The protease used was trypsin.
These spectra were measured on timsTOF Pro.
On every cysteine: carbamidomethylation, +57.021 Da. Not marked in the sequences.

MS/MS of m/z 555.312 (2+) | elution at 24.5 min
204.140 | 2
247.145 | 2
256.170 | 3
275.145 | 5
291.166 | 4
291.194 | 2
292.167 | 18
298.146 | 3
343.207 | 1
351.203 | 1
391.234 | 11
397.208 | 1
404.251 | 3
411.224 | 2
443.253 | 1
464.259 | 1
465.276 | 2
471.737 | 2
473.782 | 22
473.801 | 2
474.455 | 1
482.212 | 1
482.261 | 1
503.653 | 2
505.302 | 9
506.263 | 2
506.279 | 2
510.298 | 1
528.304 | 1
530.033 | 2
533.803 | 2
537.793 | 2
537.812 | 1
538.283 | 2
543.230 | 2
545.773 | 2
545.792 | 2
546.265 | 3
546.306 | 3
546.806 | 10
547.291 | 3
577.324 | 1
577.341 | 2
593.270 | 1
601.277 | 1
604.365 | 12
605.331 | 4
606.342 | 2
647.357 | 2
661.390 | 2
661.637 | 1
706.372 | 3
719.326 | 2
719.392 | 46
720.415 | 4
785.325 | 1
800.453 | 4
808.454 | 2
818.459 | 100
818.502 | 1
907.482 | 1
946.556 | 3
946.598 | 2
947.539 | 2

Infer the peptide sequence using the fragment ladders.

Since the precursor at m/z 555.312 has charge 2+, its neutral mass is 1108.609 Da.

y ions in order from the C-terminus, measured from water plus a proton (19.018):
y(n) 291.166: +272.148 = unidentified residues
y(n) 404.251: +113.085 = L/I
y(n) 505.302: +101.051 = T
y(n) 604.365: +99.063 = V
y(n) 719.392: +115.027 = D
y(n) 818.459: +99.067 = V
y(n) 946.556: +128.097 = K
Final y -> MH+: 163.06 = Y

Starting from a proton (1.007), the b series reads from the N-terminus:
b2 292.167: +291.160 = a gap that could be K + Y
b3 391.234: +99.067 = V
b4 506.263: +115.029 = D
b5 605.331: +99.068 = V
b6 706.372: +101.041 = T

These steps get as far as YKVDVTL[272.148 Da], leaving the gaps open. Mass does not tell L from I, so L stands for either.

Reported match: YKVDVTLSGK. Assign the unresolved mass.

272.148 = SGK (calculated 272.148)
Total: 1108.613 Da calculated, 1108.609 Da from the precursor.

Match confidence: 0.99
Interpreted peaks: 291.166 -> y3, 292.167 -> b2, 391.234 -> b3, 404.251 -> y4, 465.276 -> y9-NH3 2+, 473.782 -> y9 2+, 482.261 -> b9 2+, 505.302 -> y5, 506.263 -> b4, 546.306 -> precursor-H2O 2+, 546.806 -> precursor-NH3 2+, 604.365 -> y6, 605.331 -> b5, 706.372 -> b6, 719.392 -> y7, 800.453 -> y8-H2O, 818.459 -> y8, 946.556 -> y9